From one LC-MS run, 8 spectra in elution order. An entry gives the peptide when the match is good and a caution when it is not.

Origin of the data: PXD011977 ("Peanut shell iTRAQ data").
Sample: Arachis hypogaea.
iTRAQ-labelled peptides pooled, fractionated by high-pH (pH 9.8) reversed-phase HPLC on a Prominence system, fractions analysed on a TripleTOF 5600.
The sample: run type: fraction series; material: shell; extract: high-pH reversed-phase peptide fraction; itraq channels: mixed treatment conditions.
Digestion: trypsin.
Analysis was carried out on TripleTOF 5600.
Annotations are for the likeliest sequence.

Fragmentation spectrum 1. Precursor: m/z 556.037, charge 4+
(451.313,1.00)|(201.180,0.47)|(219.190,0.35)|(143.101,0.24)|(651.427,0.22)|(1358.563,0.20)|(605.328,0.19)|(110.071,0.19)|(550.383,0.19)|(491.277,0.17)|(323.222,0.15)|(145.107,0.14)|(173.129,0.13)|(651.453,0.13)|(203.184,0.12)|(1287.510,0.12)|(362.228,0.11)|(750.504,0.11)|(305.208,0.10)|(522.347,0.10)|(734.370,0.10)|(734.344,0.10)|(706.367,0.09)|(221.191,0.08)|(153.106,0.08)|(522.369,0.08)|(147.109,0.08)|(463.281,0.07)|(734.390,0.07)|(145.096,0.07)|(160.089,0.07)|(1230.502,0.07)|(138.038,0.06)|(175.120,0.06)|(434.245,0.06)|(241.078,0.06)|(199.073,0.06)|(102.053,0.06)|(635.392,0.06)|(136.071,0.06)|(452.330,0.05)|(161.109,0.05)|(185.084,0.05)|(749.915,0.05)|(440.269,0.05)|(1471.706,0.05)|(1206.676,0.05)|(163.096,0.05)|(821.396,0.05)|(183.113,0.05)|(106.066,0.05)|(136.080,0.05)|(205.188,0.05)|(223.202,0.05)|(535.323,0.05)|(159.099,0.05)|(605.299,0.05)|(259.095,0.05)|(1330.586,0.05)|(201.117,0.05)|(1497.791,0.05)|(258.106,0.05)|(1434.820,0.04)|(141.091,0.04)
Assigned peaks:
y1	451.313
y2	550.383
y3	651.427
y4	750.504
b1	362.228
b2	491.277
b3	605.328
b4	734.370
b5	821.396
b8	1230.502
b9	1287.510
b10	1358.563
a2	463.281
a4	706.367
First choice: (itraq8)-GENESEEEGAIVTVK(itraq8) with a sodium ion in place of a proton (+21.982 Da) (unlocalised)
ID confidence: 90%

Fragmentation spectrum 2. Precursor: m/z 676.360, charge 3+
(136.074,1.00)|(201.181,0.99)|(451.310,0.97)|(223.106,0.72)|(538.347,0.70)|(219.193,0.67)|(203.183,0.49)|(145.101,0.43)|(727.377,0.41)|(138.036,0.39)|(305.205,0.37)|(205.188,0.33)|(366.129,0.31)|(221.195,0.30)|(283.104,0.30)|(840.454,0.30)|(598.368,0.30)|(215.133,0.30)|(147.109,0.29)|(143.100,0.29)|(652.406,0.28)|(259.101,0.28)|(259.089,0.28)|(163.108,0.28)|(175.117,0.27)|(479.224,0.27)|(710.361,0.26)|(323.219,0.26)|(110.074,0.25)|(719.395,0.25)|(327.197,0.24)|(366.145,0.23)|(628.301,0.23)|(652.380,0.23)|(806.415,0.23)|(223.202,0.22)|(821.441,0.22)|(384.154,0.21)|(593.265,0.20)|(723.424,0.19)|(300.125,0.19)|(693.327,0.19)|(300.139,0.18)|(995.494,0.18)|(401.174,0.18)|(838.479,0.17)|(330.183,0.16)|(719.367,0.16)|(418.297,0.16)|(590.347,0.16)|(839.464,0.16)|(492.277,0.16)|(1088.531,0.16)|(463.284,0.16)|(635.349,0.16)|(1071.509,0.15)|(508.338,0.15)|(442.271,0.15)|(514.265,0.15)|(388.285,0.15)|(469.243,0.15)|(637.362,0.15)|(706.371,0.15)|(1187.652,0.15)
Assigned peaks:
y1	451.310
y2	538.347
y3	652.380
y4	723.424
y7	1088.531
b3	300.125
b4	401.174
b5	514.265
b6	628.301
b7	727.377
b8	840.454
y5-NH3	821.441
y7-NH3	1071.509
b3-NH3	283.104
b4-NH3	384.154
int SYD	366.129
Y immonium	136.074
First choice: NGQTLNVLVSYDANSK(itraq8)
ID confidence: 99%
PTMs: an iTRAQ 8-plex tag on K16

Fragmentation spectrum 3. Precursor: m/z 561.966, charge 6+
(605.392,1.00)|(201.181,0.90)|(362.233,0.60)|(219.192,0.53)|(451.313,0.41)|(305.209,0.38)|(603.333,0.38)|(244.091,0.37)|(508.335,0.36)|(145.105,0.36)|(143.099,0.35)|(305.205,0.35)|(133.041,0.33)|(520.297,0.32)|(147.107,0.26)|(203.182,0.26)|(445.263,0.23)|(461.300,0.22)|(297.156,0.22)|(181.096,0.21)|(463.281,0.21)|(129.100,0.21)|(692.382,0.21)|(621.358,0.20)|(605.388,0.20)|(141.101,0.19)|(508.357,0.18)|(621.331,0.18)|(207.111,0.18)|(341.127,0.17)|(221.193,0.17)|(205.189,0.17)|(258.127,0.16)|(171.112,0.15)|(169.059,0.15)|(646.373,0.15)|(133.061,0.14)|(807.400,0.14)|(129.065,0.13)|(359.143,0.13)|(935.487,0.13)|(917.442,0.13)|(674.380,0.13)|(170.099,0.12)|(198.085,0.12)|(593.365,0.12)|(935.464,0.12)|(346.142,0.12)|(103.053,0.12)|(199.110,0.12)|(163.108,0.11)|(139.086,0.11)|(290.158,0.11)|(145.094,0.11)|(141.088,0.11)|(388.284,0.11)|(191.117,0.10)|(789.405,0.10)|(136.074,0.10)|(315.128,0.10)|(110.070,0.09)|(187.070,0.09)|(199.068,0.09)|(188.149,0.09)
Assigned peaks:
y1	451.313
y2	508.335
y3	605.392
b1	362.233
b2	463.281
b3	520.297
b4	621.358
b5	692.382
b6	807.400
b7	935.464
b2-H2O	445.263
b4-H2O	603.333
b5-H2O	674.380
b6-H2O	789.405
b7-H2O	917.442
int EGG	244.091
int AN(deam)Q	315.128
C(cam) immonium	133.041
intact tag	305.209
First choice: (itraq8)-GTGTAN(deam)QC(cam)PTIEGGVESFAFK(itraq8)PGK(itraq8)
ID confidence: 90%
PTMs: an iTRAQ 8-plex tag on the N-terminus, deamidation on N6, carbamidomethylation on C8, an iTRAQ 8-plex tag on K21 and an iTRAQ 8-plex tag on K24

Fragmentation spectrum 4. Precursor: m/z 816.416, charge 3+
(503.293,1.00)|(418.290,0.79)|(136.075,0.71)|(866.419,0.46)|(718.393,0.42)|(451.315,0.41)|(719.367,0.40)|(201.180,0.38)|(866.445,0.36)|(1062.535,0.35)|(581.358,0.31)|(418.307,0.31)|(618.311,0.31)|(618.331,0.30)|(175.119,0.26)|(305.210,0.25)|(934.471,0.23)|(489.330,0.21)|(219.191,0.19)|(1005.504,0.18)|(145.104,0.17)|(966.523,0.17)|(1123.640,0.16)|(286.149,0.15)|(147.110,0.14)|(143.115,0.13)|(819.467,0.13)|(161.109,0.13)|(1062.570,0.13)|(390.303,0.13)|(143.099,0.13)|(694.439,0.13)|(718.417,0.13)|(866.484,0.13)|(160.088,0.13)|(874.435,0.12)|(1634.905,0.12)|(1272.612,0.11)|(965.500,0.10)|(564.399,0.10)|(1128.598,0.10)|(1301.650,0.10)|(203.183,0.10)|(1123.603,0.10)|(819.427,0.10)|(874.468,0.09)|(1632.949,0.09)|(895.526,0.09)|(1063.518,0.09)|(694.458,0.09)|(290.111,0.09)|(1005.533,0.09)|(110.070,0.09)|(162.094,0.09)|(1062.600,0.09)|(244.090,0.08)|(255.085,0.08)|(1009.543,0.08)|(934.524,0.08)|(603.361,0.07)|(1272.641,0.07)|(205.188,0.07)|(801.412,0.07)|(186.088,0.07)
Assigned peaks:
y1	175.119
y4	503.293
y5	618.311
y6	719.367
y7	866.445
y8	965.500
y11	1272.612
b1	418.290
b2	489.330
b4	718.393
b5	819.467
b6	934.471
b7	1005.504
b8	1062.535
y2-NH3	286.149
b11-H2O	1301.650
a1	390.303
int AN	186.088
int N(deam)AG	244.090
Y immonium	136.075
intact tag	305.210
First choice: (itraq8)-IANDTN(deam)AGLGSYVFTN(deam)SIQR
ID confidence: 95%
PTMs: an iTRAQ 8-plex tag on the N-terminus, deamidation on N6 and deamidation on N16

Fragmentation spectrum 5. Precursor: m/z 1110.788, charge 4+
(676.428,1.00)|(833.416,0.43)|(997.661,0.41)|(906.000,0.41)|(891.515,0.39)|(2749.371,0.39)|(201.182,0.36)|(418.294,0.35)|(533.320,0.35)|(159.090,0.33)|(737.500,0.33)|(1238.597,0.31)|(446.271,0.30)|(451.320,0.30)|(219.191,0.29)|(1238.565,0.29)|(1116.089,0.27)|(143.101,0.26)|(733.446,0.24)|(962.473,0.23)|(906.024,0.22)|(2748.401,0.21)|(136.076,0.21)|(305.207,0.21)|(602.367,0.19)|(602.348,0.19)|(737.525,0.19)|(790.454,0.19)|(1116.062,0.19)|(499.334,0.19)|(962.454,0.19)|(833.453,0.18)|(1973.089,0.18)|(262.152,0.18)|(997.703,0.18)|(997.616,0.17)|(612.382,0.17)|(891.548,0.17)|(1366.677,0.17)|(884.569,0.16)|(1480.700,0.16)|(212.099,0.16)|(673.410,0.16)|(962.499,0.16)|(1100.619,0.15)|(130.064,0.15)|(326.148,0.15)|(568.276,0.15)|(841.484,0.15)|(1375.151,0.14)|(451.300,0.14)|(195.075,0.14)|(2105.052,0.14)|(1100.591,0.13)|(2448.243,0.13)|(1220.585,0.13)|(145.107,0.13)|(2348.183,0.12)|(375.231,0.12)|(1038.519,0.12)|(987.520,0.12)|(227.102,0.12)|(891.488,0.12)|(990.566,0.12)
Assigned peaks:
y2	262.152
y3	375.231
y4	446.271
y6	602.367
y7	673.410
y8	833.416
y9	962.473
y11	1238.597
y13	1480.700
b1	418.294
b2	533.320
b7	1100.591
b18	2348.183
b21	2749.371
b21²⁺	1375.151
y11-H2O	1220.585
b21-NH3²⁺	1366.677
int NPN	326.148
Y immonium	136.076
W immonium	159.090
First choice: (itraq8)-LN(deam)AQRPDNRIESEGGYIETWNPNNQEFQ(deam)C(cam)AGVALSR
ID confidence: 55%
Runners-up: (itraq8)-LN(deam)AQRPDNRIESEGGYIETWNPNNQEFQC(cam)AGVALSR at M+1 (15%); (itraq8)-LNAQRPDNRIESEGGYIETWNPNNQEFQ(deam)C(cam)AGVALSR at M+1 (5%)
The extra dalton could be deamidation or an isotope peak.

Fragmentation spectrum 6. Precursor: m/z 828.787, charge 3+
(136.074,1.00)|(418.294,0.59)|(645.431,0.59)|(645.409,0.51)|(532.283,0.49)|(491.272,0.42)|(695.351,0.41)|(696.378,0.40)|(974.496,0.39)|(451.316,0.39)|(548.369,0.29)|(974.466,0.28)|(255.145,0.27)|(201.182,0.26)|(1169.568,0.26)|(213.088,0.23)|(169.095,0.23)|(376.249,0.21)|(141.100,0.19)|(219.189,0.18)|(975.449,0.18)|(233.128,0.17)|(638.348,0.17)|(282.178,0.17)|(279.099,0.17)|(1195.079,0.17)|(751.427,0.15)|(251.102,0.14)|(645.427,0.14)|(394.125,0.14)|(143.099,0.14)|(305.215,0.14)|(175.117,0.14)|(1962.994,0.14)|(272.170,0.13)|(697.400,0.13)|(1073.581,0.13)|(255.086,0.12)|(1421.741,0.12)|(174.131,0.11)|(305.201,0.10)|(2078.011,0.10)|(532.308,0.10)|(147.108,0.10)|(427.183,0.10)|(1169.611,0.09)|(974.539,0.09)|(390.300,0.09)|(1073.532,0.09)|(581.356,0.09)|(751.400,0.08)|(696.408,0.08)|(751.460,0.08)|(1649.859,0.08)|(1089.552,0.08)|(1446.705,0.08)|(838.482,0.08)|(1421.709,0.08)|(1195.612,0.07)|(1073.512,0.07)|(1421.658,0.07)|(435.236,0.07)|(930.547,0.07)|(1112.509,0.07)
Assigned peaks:
y1	451.316
y2	548.369
y3	645.427
b1	376.249
b2	491.272
b3	638.348
b4	751.427
b8	1169.568
First choice: (itraq8)-AN(deam)FLSSEDFEPALIPPK(itraq8)
ID confidence: 99%
PTMs: an iTRAQ 8-plex tag on the N-terminus, deamidation on N2 and an iTRAQ 8-plex tag on K17

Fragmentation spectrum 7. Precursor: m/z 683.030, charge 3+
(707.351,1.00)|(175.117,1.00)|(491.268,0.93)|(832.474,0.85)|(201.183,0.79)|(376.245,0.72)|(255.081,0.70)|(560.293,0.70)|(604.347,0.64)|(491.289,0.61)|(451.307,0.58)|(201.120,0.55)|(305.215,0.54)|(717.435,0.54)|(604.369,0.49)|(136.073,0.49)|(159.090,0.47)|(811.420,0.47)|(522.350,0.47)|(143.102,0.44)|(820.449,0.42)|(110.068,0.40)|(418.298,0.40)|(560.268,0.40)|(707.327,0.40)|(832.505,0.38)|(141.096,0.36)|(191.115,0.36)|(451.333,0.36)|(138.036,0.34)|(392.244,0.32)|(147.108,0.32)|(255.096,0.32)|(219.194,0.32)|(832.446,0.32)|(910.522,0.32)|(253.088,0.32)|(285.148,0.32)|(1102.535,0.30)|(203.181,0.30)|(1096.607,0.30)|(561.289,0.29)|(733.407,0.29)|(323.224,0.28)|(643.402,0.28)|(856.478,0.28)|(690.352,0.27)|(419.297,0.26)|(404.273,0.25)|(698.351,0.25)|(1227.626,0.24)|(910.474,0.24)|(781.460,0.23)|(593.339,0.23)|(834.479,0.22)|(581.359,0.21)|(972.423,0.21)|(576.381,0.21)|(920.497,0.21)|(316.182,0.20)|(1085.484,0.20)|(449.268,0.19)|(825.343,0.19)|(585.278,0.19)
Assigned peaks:
y1	175.117
y5	560.268
y6	707.351
y10	1102.535
b1	376.245
b2	491.268
b3	604.369
b4	717.435
b5	832.474
b9	1227.626
y10-NH3	1085.484
First choice: (itraq8)-ADLLDIN(-nh3)GQIFAEQGR
ID confidence: 35%
Runners-up: (itraq8)-ADLLDINGQ(-nh3)IFAEQGR (35%)
Localization is not certain.

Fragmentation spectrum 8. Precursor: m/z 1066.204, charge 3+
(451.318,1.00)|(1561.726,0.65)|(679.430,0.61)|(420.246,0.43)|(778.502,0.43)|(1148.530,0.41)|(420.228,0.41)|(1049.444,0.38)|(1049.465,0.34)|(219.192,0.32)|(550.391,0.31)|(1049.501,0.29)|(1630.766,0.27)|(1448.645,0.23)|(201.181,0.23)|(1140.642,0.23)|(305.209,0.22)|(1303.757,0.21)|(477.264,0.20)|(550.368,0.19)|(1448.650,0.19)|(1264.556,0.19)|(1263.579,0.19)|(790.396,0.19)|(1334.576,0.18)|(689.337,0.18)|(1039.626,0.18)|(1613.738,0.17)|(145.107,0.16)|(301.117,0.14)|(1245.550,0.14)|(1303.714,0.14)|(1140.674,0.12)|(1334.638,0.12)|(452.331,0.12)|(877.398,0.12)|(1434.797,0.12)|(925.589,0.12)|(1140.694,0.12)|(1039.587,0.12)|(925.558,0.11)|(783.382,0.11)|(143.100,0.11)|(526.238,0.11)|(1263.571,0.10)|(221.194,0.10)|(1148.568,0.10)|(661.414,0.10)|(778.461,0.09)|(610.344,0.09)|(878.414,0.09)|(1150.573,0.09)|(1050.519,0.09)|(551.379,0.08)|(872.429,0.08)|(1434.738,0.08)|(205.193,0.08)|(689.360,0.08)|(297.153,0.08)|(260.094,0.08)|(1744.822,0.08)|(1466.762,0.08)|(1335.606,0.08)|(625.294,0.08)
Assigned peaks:
y1	451.318
y2	550.391
y3	679.430
y4	778.502
y5	925.558
y6	1039.626
y7	1140.642
y8	1303.714
y9	1434.738
b1	420.246
b2	477.264
b4	689.337
b5	790.396
b8	1049.465
b9	1148.530
b10	1263.571
b11	1334.576
b12	1448.645
b13	1561.726
y3-H2O	661.414
b10-H2O	1245.550
b14-H2O	1630.766
b15-NH3	1744.822
int DAN	301.117
First choice: (itraq8)-N(deam)GPDTSGDVDANLSLMYTNFVEVK(itraq8) at M+1
ID confidence: 90%
PTMs: an iTRAQ 8-plex tag on the N-terminus, deamidation on N1 and an iTRAQ 8-plex tag on K24